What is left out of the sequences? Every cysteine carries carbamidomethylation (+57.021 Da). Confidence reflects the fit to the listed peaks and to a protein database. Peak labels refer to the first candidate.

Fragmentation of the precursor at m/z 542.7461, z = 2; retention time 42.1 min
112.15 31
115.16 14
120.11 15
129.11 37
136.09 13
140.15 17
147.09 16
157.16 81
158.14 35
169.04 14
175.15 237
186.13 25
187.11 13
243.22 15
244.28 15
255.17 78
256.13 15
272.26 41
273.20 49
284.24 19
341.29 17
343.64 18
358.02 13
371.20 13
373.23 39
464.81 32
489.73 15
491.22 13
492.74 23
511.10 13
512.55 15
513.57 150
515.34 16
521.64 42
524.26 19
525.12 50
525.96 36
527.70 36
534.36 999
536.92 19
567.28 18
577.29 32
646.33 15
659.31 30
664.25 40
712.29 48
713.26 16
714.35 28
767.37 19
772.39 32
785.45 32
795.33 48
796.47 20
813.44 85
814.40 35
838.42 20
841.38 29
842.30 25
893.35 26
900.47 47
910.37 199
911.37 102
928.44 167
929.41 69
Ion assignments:
mz,ion
175.15,y1 +R
712.29,y6
841.38,y7 +E
928.44,y8 +S
464.81,y8²⁺
373.23,b3 +RSE
577.29,b5 +GF
664.25,b6 +S
795.33,b7 +M
910.37,b8 +D
157.16,y1-H2O
273.20,y2-NH3
893.35,b8-NH3
129.11,a1
713.26,y6 iso1
796.47,b7 iso1
929.41,y8 iso1
What it could be:
1) RSEGFSMDR | 99%
Molecular formula: C43H69N15O16S | Monoisotopic mass: 1083.4767 Da | Precursor mass error: +0.8 ppm | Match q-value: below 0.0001 | Residues whose order the peaks leave open: G4-F5

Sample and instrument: Digestion of the proteins employed trypsin. The fragmentation method was HCD. Fragment m/z values are accurate only to about 0.5.